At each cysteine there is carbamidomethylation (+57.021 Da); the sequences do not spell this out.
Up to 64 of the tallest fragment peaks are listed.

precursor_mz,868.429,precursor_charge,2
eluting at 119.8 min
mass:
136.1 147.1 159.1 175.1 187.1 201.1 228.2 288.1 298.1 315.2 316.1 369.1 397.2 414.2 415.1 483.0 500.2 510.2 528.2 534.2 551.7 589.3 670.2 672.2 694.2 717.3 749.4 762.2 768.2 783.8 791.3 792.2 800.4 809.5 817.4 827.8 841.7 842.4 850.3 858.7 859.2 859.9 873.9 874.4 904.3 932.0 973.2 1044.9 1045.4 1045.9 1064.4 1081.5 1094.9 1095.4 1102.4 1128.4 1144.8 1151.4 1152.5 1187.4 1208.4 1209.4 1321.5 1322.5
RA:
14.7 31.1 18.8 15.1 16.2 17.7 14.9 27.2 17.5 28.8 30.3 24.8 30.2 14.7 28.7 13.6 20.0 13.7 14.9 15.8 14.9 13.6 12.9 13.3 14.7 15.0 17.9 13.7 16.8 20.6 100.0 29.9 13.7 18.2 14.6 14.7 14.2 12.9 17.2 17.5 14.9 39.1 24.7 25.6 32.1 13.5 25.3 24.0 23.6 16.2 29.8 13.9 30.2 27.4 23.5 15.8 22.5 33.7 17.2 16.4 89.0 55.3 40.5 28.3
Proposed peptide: LDSVLGSCLPCPYVR, near certain, 99%
Modifications: only the fixed ones
Chemical formula: C75H122N20O23S2
From protein: Adenosine deaminase domain-containing protein 2 (Adad2, Q9D5P4)
Residues: 425-439
Taxon: Mus musculus
Neutral mass: 1734.843 Da
Peak annotations:
ion	m/z
imm. Y	136.1
y1	175.1
a2	201.1
a3	288.1
b3-H2O	298.1
b3	316.1
b4-H2O	397.2
b4	415.1
a5	500.2
b5-H2O	510.2
b5	528.2
y4	534.2
b7	672.2
y5	694.2
y6	791.3
y6 iso1	792.2
parent-H2O²⁺	859.2
y7	904.3
y8	1064.4
y9	1151.4
y9 iso1	1152.5
y10	1208.4
y10 iso1	1209.4
y11	1321.5
y11 iso1	1322.5

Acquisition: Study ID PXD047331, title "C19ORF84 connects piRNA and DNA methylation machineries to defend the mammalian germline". The sample derives from Mus musculus. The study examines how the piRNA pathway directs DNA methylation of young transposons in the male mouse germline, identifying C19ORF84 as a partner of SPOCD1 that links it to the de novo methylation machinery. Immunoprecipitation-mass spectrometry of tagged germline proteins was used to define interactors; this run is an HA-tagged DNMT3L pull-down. Digestion protease: trypsin. Data were collected with HCD fragmentation on Orbitrap Fusion Lumos. MS2 resolution: low (0.5 m/z tolerance).